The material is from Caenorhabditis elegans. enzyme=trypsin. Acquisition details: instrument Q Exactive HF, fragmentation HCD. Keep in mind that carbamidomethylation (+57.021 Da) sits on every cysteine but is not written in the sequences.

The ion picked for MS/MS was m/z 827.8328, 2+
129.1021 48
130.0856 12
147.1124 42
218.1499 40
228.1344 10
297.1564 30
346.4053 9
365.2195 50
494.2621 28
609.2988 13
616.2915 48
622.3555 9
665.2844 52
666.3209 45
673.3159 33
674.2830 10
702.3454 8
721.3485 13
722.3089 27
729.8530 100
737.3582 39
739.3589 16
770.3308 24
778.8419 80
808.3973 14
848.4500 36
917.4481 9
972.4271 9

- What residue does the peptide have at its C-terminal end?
  That is lysine (K).

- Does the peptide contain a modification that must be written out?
  Yes, the peptide is modified: phosphorylation on S3 and phosphorylation on S7.

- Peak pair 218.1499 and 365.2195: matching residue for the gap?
  The gap equals 147.0696 and corresponds to phenylalanine (F), which has a residue mass of 147.0684.

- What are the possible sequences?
  INS[Phospho]GGMS[Phospho]PEKEFAK (prob. 99%)

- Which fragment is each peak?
  147.1124 y1; 218.1499 y2; 365.2195 y3; 494.2621 y4; 622.3555 y5; 848.4500 y7; 228.1344 b2; 129.1021 y1-18; 130.0856 y1-17; 665.2844 y12-98^2+; 722.3089 y13-98^2+; 297.1564 b3-98; 778.8419 precursor-98^2+; 702.3454 internal PEKEFA